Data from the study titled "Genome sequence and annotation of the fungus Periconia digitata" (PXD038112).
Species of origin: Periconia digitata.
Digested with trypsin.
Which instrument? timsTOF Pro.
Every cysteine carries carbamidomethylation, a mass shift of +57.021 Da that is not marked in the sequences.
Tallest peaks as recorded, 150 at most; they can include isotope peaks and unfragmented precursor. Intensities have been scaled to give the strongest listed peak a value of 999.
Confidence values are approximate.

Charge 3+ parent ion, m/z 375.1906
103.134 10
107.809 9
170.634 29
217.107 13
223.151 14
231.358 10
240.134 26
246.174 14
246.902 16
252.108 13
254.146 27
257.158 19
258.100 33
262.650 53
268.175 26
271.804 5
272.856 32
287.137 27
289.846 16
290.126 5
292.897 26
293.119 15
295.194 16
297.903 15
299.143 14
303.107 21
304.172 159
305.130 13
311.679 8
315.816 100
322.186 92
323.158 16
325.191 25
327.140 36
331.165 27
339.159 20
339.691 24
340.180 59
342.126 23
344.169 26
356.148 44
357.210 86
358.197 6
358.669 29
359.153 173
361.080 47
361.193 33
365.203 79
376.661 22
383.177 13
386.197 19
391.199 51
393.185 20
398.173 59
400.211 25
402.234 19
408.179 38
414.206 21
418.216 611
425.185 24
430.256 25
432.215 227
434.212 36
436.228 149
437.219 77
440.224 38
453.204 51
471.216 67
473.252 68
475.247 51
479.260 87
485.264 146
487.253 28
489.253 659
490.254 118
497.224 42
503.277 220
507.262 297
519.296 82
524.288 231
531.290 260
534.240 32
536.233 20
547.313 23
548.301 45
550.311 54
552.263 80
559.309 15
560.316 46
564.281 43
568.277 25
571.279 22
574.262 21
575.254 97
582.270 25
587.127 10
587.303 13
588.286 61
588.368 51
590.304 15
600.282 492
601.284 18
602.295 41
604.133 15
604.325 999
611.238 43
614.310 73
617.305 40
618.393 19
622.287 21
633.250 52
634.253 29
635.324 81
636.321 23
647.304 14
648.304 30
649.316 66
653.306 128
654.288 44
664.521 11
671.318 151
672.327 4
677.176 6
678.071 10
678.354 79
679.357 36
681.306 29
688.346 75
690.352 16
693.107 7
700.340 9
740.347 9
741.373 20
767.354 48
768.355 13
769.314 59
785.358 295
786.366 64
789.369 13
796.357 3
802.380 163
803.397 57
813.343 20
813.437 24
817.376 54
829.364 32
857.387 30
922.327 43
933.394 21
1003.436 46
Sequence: AIHNAQAGWR (prob. 0.99)
Formula: C49H74N18O13; Calculated mass: 1122.5683 Da; Bonds covered: 6 of 9; Source protein: 6-phosphogluconate dehydrogenase, decarboxylating (PDIGIT_LOCUS8259, A0A9W4XRT0); Measured neutral mass: 1122.550 Da; Order not shown by the fragments: A1-H3, W9-R10
Assigned peaks: 489.253 -> y4; 418.216 -> y3; 600.282 -> y5-NH3; 507.262 -> b5; 785.358 -> y7-NH3; 802.380 -> y7; 304.172 -> b3-H2O; 671.318 -> y6-NH3; 436.228 -> b4; 490.254 -> y4+i; 322.186 -> b3; 635.324 -> b6; 688.346 -> y6; 786.366 -> y7-NH3+i; 617.305 -> y5; 361.193 -> y2; 344.169 -> y2-NH3; 393.185 -> y7-NH3(2+); 601.284 -> y5-NH3+i; 672.327 -> y6-NH3+i